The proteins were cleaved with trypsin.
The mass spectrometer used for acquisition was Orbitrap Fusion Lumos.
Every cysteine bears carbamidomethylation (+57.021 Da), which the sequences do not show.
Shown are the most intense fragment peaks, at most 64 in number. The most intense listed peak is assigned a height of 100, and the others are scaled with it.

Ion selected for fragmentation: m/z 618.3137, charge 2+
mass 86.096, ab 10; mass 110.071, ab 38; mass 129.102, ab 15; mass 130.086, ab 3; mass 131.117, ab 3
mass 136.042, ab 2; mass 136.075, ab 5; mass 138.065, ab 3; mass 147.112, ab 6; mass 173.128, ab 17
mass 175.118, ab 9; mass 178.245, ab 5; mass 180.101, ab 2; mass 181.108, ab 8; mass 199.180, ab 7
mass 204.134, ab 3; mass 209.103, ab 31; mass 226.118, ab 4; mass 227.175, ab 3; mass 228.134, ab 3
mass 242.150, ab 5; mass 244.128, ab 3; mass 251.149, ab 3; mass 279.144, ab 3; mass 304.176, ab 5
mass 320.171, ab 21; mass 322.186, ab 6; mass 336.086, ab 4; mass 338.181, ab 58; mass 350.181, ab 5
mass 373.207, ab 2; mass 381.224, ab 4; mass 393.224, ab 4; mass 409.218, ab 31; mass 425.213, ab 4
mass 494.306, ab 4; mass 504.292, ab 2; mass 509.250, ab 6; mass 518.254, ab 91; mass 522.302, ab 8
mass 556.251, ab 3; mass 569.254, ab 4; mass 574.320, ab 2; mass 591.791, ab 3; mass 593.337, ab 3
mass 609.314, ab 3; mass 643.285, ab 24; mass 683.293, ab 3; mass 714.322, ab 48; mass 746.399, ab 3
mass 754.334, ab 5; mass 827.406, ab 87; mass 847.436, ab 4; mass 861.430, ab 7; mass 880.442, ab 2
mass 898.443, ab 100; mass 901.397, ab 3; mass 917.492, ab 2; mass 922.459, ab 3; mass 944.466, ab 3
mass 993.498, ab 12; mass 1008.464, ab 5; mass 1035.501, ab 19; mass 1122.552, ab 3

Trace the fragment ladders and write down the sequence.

The precursor ion (m/z 618.3137, charge 2+) has a neutral mass of 1234.613 Da.

y series from the C-terminal end, starting value H2O + H+ (19.018):
y1 175.118: +156.100 = R
y3 425.213: +250.095 = maybe S + Y; order not shown
y4 556.251: +131.038 = M
y5 643.285: +87.034 = S
y6 714.322: +71.037 = A
y7 827.406: +113.084 = L/I
y9 1035.501: +208.095 = maybe A + H; order not shown
Last y -> MH+ (whole peptide): 200.12 = maybe L/I + S, or T + V; order not shown

b series, N-terminal residue first, counted from a proton (1.007):
b? 338.181: +337.174 = an unread stretch
b? 409.218: +71.037 = A
b? 522.302: +113.084 = L/I
b? 593.337: +71.035 = A
b? 898.443: +305.106 = an unread stretch
(MH+ - H2O) less the final b ion: 319.17 = maybe R + Y; order not shown

From b 338.181, y 1035.501 and the neutral mass: 137.05 = H
From b 898.443, y 425.213 and the neutral mass: 87.03 = S
From b 898.443, y 175.118 and the neutral mass: 163.07 = Y

Partial sequence: [gap 200.12]HALASMSYR. L is written for L/I.

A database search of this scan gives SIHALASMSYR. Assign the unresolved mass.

SI weighs 200.116, for the gap of 200.12.
Peptide mass: 1234.613 Da (calculated).

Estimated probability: 99%
Interpreted peaks: 86.096 -> imm L/I, 110.071 -> imm H, 136.075 -> imm Y, 173.128 -> a2, 175.118 -> y1, 181.108 -> int(HA-CO), 209.103 -> int(HA), 251.149 -> int(IH), 320.171 -> b3-H2O, 322.186 -> int(IHA), 338.181 -> b3, 381.224 -> a4, 393.224 -> int(HALA), 409.218 -> b4, 425.213 -> y3, 494.306 -> a5, 504.292 -> b5-H2O, 509.250 -> y9-H2O^2, 518.254 -> y9^2, 522.302 -> b5, 556.251 -> y4, 593.337 -> b6, 643.285 -> y5, 714.322 -> y6, 827.406 -> y7, 898.443 -> b9, 1035.501 -> y9